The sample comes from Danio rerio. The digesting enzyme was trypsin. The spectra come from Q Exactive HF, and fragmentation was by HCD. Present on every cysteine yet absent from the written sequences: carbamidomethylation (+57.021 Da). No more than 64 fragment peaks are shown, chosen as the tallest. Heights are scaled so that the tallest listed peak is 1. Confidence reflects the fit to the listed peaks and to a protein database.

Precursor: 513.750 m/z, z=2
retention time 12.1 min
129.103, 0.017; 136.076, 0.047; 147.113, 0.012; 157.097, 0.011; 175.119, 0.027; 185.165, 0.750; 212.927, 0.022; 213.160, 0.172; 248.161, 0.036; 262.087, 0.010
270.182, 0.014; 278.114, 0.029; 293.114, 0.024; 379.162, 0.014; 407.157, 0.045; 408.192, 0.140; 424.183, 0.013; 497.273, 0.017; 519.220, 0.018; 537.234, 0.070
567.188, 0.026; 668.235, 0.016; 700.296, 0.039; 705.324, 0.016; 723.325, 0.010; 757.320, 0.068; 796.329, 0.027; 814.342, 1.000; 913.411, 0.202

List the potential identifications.
IVGGYECTK (prob. 0.99)

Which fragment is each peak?
129.103 (y1-H2O); 136.076 (imm. Y); 147.113 (y1); 157.097 (VG internal); 185.165 (a2); 213.160 (b2); 248.161 (y2); 262.087 (CT internal); 270.182 (b3); 278.114 (GGY internal); 293.114 (YE internal); 379.162 (y6++); 407.157 (GGYE internal); 408.192 (y3); 519.220 (y4-H2O); 537.234 (y4); 700.296 (y5); 757.320 (y6); 796.329 (y7-H2O); 814.342 (y7); 913.411 (y8)

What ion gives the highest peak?
m/z 814.342: y7, the last 7 residues (GGYECTK), charge 1+.